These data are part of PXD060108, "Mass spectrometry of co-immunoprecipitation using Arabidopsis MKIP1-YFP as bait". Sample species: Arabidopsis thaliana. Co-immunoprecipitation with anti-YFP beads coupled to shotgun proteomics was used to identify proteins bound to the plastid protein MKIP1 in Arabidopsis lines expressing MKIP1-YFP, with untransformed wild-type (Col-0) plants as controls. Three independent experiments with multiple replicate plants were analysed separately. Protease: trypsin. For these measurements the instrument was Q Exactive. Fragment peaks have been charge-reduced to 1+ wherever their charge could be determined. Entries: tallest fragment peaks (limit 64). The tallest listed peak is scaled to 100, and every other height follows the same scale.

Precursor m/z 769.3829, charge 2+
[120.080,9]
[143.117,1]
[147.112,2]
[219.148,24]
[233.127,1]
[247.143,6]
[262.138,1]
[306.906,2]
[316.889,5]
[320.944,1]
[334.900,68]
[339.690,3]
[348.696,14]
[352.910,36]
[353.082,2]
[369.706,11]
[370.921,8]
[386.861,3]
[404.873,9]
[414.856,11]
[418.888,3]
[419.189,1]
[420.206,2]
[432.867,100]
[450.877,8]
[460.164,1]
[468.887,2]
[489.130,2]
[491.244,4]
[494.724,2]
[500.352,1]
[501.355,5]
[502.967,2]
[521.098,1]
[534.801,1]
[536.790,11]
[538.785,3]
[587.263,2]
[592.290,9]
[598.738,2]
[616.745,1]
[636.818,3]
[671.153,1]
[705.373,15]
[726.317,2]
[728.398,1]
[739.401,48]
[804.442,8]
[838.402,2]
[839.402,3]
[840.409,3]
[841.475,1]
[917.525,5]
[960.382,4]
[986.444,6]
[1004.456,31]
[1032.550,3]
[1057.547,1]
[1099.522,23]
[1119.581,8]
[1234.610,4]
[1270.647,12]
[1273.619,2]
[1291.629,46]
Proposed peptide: FVGDSDLVLTASADK (good)
Mods: none
Molecular formula: C67H108N16O25
Monoisotopic mass: 1536.7672 Da
Precursor error: -10.3 ppm
Explained intensity: 24%
Fragment annotation: F immonium (120.080), y1 (147.112), a2 (219.148), b2 (247.143), y2 (262.138), b4 (419.189), y4 (420.206), y5 (491.244), y6 (592.290), y7 (705.373), y8 (804.442), y9 (917.525), y10 (1032.550), y11 (1119.581), y12 (1234.610), y13-H2O (1273.619), y13 (1291.629)